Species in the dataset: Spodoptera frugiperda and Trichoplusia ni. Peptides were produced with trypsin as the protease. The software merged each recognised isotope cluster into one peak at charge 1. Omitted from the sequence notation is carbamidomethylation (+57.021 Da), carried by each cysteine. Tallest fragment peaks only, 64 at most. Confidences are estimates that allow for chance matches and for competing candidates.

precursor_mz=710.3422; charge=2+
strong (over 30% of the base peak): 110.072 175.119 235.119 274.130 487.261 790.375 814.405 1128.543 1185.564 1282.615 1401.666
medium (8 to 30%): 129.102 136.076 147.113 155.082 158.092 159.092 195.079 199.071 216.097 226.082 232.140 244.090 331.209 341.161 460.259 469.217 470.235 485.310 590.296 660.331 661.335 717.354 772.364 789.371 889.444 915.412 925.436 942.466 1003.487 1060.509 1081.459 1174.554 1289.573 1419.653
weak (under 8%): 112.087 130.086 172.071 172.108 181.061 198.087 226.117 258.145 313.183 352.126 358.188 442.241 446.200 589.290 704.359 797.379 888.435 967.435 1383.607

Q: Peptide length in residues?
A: The peptide is 12 residues long.

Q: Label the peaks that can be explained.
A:
mz,ion
110.072,imm(H)
112.087,imm(R-NH3)
155.082,internal PG
158.092,y1-NH3+
159.092,imm(W)
175.119,y1+
198.087,internal SQ-H2O
216.097,internal SQ
226.117,internal QP
235.119,b2+
274.130,b3-H2O+
341.161,internal PGW
469.217,internal PGWQ
470.235,y4-NH3+
487.261,y4+
717.354,y6+
797.379,y7-NH3+
814.405,y7+
915.412,b8-H2O+
925.436,y8-NH3+
942.466,y8+
1128.543,y9+
1185.564,y10+
1282.615,y11+

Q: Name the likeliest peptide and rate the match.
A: HPGWQPTEPSQR
Match confidence: 99%

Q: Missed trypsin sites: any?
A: None present.